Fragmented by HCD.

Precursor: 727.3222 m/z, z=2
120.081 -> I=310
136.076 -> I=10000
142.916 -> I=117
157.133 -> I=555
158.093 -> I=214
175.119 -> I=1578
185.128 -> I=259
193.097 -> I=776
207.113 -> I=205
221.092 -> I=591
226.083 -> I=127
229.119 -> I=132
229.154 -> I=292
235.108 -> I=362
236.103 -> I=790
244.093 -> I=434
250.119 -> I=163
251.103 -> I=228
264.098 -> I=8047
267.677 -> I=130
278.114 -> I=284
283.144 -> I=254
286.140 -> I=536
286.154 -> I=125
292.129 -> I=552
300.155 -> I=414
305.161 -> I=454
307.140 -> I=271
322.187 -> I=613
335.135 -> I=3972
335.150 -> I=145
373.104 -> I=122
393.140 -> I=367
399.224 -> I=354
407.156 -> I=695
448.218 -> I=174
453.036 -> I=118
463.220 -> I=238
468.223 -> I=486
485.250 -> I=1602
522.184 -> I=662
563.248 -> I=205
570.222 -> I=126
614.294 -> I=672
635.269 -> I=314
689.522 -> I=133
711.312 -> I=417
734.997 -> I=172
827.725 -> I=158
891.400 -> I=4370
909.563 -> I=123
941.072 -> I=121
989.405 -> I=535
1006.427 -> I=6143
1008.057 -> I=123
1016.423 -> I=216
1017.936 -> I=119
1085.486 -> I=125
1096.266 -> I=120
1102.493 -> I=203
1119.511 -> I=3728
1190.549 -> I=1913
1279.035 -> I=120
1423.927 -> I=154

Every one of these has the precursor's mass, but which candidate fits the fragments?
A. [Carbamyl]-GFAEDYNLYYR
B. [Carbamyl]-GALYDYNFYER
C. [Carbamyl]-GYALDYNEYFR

It is C, [Carbamyl]-GYALDYNEYFR. b and y ions matched in the spectrum: 1 for A, 6 for B and 12 for C.

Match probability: 0.99
Fragment assignments:
* 136.08 = imm. Y
* 264.10 = b2+
* 1006.43 = y7+
* 891.40 = y6+
* 335.14 = b3+
* 1119.51 = y8+
* 1190.55 = y9+
* 485.25 = y3+
* 175.12 = y1+
* 236.10 = a2+
* 407.16 = YNE internal
* 614.29 = y4+
* 522.18 = DYNE internal
* 322.19 = y2+
* 157.13 = AL-CO internal
* 989.41 = y7-NH3+
* 468.22 = y3-NH3+
* 305.16 = y2-NH3+
* 244.09 = NE internal
* 711.31 = y5-NH3+
* 300.16 = ALD internal
* 393.14 = DYN internal
* 235.11 = YA internal
* 120.08 = imm. F
* 278.11 = YN internal
* 307.14 = a3+
* 185.13 = AL internal
* 463.22 = YALD internal
* 158.09 = y1-NH3+
* 207.11 = YA-CO internal
* 563.25 = b5+
* 1102.49 = y8-NH3+
* 448.22 = b4+
* 250.12 = YN-CO internal
* 229.12 = LD internal
* 226.08 = NE-H2O internal
* 570.22 = YNEY internal